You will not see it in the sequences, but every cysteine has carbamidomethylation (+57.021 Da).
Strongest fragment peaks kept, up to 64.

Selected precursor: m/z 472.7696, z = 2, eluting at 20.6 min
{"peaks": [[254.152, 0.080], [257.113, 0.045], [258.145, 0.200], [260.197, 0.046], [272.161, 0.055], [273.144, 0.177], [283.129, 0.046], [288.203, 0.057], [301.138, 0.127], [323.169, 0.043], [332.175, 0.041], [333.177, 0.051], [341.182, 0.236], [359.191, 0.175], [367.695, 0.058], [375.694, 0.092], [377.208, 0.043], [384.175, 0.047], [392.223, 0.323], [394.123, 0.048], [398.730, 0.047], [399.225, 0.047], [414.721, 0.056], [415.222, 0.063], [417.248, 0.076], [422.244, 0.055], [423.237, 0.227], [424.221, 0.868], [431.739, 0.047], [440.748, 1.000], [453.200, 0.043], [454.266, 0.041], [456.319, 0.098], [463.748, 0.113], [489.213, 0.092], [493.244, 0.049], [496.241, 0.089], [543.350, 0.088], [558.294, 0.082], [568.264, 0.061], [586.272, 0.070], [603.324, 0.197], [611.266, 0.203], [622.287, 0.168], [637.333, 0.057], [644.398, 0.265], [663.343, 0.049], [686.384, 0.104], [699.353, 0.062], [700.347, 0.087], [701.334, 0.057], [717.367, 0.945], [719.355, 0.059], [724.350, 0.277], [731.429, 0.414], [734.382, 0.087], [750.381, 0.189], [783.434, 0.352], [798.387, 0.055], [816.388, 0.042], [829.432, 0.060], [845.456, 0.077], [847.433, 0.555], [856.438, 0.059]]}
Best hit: VKNWLER, 90%
PTMs: none; Elemental formula: C43H69N13O11; Bond coverage: 4 of 6; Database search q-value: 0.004; Protein: Mechanosensitive channel MscK (mscK, P77338); Observed mass: 943.525 Da; Residues whose order the peaks leave open: L5-R7
Ions assigned:
y5++: 359.191
y6-NH3++: 414.721
y3: 417.248
y6++: 423.237
y4: 603.324
y5-H2O: 699.353
y5-NH3: 700.347
y5: 717.367
y6: 845.456

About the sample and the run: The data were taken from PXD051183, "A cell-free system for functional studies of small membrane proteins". The biological material was derived from Escherichia coli. Sample details: extract: anti-FLAG magnetic bead pull-down. Peptides were generated by digestion with trypsin. Source instrument: Orbitrap Exploris 480.